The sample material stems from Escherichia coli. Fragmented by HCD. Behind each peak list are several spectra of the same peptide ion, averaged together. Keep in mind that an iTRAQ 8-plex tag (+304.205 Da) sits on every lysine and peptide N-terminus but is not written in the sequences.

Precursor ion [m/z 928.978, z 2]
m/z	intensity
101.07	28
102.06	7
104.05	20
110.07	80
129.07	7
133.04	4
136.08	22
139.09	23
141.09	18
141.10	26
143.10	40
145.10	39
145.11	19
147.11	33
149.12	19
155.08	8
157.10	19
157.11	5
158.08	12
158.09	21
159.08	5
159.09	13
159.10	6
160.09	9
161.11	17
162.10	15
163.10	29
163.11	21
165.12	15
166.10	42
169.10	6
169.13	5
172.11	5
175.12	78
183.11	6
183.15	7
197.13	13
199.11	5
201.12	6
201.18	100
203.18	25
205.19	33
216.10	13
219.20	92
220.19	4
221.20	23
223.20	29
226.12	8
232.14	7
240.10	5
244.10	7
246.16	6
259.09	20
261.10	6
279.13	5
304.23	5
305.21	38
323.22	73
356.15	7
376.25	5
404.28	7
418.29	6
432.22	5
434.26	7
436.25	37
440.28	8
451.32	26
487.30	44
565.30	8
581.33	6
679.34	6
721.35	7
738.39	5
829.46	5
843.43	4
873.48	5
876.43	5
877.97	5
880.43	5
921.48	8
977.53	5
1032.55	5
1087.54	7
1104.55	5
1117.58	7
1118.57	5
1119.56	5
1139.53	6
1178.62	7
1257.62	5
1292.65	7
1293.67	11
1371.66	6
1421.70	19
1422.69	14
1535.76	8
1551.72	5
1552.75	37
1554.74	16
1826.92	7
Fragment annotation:
immonium Q	101.07
immonium E	102.06
immonium M	104.05
y1-18	157.11
y1-17	158.09
y1	175.12
y2	246.16
tag ion	305.21
b1	436.25
y4	487.30
b2	565.30
b3	679.34
y7	829.46
y10	1178.62
y11	1292.65
y12	1421.70
y12 isotope	1422.69
Putative IDs:
1. MENFTTNLN(deam)QLAR (prob. 90%)
2. MENFTTN(deam)LNQLAR (prob. 10%)
Localization is not certain.
Molecular formula: C72[13C]7H129N22[15N]O26S
Calculated mass: 1855.9405 Da
Share of listed intensity explained: 21%
Protein: ATP-dependent Clp protease ATP-binding subunit ClpA (clpA, P0ABH9)
Protein positions: 169-181
Protein's organism: Escherichia coli